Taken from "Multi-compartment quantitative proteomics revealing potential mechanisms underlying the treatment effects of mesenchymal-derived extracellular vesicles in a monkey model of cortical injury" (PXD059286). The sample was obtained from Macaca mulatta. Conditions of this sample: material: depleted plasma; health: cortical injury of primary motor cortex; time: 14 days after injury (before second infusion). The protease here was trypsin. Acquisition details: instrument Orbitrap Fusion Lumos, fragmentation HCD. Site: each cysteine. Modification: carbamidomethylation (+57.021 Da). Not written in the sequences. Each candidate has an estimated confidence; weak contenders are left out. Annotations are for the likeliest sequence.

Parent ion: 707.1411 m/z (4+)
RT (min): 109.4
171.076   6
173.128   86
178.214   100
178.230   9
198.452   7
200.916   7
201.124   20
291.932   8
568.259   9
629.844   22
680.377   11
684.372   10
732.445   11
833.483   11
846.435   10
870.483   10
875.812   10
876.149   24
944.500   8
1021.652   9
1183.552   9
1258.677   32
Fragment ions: y6 = 732.45, y7 = 833.48, y11 = 1258.68, y11^2 = 629.84, y12^2 = 680.38, y24^3 = 875.81, b2 = 201.12, a2 = 173.13, y24^3 M+1 = 876.15
Call: SISTSLEHKVSALLTPAEQTGTWKLK 60%